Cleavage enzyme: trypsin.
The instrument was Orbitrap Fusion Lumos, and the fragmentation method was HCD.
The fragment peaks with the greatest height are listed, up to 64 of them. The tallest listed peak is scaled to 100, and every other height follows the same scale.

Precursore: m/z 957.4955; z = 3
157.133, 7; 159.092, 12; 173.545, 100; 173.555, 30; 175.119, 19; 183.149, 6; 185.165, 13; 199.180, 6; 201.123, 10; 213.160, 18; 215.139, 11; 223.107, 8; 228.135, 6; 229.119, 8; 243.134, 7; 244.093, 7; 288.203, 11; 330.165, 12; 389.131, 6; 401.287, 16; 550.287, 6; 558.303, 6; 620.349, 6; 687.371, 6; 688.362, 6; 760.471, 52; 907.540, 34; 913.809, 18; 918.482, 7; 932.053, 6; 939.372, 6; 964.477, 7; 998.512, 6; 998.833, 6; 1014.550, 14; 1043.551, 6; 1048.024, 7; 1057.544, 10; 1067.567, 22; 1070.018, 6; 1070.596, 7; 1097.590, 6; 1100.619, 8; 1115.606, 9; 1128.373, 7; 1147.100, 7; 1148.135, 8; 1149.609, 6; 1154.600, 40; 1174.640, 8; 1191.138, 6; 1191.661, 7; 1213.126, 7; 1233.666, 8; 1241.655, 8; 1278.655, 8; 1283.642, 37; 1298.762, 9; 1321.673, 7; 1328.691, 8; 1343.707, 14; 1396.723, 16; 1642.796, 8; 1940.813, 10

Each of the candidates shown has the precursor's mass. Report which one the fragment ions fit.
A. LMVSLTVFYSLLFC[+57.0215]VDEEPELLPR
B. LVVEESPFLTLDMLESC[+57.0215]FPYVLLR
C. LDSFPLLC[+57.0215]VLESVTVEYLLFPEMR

Candidate B. b and y ions matched in the spectrum: 1 for A, 14 for B and 3 for C.

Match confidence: secure, 99%
Annotated peaks: 175.12 y1, 185.17 a2, 201.12 internal-VE-CO, 213.16 b2, 215.14 internal-LT, 229.12 internal-VE, 243.13 internal-LE, 288.20 y2, 330.17 internal-TLD, 401.29 y3, 687.37 internal-PFLTLD, 760.47 y6, 907.54 y7, 1014.55 b9, 1067.57 y8, 1097.59 b10-H2O, 1115.61 b10, 1154.60 y9, 1283.64 y10, 1343.71 b12, 1396.72 y11, 1642.80 y13